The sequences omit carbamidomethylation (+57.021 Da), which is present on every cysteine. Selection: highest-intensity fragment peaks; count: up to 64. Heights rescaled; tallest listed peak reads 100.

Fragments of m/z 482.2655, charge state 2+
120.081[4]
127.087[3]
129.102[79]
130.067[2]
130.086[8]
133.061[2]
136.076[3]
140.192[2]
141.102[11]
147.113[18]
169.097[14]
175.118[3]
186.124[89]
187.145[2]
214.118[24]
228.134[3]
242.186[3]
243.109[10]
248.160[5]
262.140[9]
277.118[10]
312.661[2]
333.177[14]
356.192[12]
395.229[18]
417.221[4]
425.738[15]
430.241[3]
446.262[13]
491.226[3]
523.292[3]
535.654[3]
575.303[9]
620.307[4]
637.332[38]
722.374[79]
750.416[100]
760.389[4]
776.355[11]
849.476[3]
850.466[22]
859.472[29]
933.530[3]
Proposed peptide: NVINQFTK
Probability: 0.99
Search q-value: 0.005
Neutral mass: 962.516 Da
Stretches of unproven order: none
What each peak is: y6 = 750.416; a2 = 186.124; y1-H2O = 129.102; y5 = 637.332; b2 = 214.118; y3 = 395.229; y1 = 147.113; int. INQ = 356.192; int. NQ = 243.109; y1-NH3 = 130.086; y2 = 248.160; y5-NH3 = 620.307; imm F = 120.081; int. NQFT = 491.226; y7 = 849.476; int. IN = 228.134; y4 = 523.292

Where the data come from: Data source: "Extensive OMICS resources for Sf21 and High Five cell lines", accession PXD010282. Species listed for the study: Spodoptera frugiperda and Trichoplusia ni. Sample details: strain: High Five; material: cells; extract: tryptic peptides, high pH reversed-phase prefractionated; method: MaxQuant Andromeda peak list, HCD FTMS. The proteins had been digested by trypsin. Where isotope peaks gave a fragment's charge, it was converted to its singly charged m/z.